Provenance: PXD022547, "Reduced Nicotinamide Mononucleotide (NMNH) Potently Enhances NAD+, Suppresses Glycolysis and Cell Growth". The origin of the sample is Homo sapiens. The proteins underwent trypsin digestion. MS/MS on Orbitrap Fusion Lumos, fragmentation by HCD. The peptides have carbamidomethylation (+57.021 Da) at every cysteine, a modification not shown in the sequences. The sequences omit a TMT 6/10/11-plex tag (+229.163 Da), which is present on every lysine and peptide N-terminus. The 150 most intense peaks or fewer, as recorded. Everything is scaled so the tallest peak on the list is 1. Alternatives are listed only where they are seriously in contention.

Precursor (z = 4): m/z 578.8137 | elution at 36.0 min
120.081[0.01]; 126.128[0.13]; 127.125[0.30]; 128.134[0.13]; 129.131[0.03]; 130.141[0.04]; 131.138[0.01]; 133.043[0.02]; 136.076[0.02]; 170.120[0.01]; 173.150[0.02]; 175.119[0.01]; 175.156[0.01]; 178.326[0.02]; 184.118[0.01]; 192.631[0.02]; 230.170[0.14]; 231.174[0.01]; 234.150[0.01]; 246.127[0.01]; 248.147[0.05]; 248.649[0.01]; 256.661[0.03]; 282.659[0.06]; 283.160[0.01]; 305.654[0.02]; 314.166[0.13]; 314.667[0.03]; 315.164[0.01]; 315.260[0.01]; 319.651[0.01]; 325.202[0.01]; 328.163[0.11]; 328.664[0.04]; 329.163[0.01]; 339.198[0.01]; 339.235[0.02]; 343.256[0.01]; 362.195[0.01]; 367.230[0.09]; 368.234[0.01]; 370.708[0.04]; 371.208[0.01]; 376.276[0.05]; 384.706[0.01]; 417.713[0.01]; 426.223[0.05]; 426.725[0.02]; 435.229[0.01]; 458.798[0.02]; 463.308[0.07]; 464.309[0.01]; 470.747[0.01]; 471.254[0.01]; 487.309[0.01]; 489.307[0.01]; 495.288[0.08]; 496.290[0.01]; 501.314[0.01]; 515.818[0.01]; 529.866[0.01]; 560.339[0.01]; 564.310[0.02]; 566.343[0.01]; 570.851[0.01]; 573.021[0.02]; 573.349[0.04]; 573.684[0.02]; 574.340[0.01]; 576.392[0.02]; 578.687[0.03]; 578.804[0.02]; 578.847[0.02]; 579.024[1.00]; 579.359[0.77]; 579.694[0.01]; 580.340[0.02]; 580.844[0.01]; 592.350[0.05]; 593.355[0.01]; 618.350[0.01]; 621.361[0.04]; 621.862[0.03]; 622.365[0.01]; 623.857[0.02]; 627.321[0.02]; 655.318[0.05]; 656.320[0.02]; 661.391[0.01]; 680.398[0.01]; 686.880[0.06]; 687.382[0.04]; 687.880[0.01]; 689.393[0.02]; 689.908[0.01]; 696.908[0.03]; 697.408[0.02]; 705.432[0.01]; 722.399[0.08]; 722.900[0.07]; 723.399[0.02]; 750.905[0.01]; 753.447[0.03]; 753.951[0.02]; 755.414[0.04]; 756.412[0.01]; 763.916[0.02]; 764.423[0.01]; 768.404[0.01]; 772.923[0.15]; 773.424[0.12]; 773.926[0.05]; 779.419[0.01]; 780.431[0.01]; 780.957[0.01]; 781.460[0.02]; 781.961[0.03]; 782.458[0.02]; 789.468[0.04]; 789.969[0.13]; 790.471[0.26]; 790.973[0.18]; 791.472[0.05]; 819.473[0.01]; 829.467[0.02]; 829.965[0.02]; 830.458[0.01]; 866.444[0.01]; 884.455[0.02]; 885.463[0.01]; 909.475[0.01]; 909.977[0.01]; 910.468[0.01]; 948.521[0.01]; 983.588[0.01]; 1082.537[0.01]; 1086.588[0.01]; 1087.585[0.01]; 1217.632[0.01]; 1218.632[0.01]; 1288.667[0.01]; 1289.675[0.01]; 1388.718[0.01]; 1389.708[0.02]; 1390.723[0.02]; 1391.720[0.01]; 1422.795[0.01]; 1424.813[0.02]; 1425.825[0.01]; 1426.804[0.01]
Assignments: {"126.128": "reporter", "127.125": "reporter", "128.134": "reporter", "129.131": "reporter", "130.141": "reporter", "131.138": "reporter", "133.043": "C(cam) immonium", "136.076": "Y immonium", "184.118": "b1++", "230.170": "whole tag", "231.174": "whole tag iso1", "248.147": "b2++", "248.649": "b2++ iso1", "319.651": "b3-NH3++", "328.163": "b3++", "328.664": "b3++ iso1", "329.163": "b3++ iso2", "339.235": "a1", "367.230": "b1", "368.234": "b1 iso1", "376.276": "y1", "384.706": "b4++", "426.223": "b5-H2O++", "426.725": "b5-H2O++ iso1", "435.229": "b5++", "463.308": "y2", "464.309": "y2 iso1", "470.747": "b6++", "487.309": "int. KE", "489.307": "int. MK", "495.288": "b2", "496.290": "b2 iso1", "560.339": "int. AMK", "574.340": "y3-H2O", "592.350": "y3", "593.355": "y3 iso1", "618.350": "int. MKE", "621.361": "y6++", "621.862": "y6++ iso1", "622.365": "y6++ iso2", "627.321": "a3", "655.318": "b3", "656.320": "b3 iso1", "661.391": "int. TAMK", "686.880": "y7++", "687.382": "y7++ iso1", "687.880": "y7++ iso2", "722.399": "y8++", "722.900": "y8++ iso1", "723.399": "y8++ iso2", "755.414": "y4", "756.412": "y4 iso1", "763.916": "y9-H2O++", "764.423": "y9-H2O++ iso1", "768.404": "b4", "772.923": "y9++", "773.424": "y9++ iso1", "773.926": "y9++ iso2", "779.419": "b9++", "829.467": "y10++", "829.965": "y10++ iso1", "866.444": "y5-H2O", "884.455": "y5", "885.463": "y5 iso1", "909.475": "y11++", "909.977": "y11++ iso1"}
Call: HQCITAMKEYESK
Confidence in the match: confident
Next best: nothing close
PTMs: only the fixed ones
Calculated monoisotopic mass: 2311.2273 Da
Cleavages seen: 12 of 12
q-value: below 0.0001
Protein match: Nuclear pore complex protein Nup98-Nup96 (NUP98, P52948)
Protein positions: 186-198
Species: Homo sapiens
Neutral mass: 2311.226 Da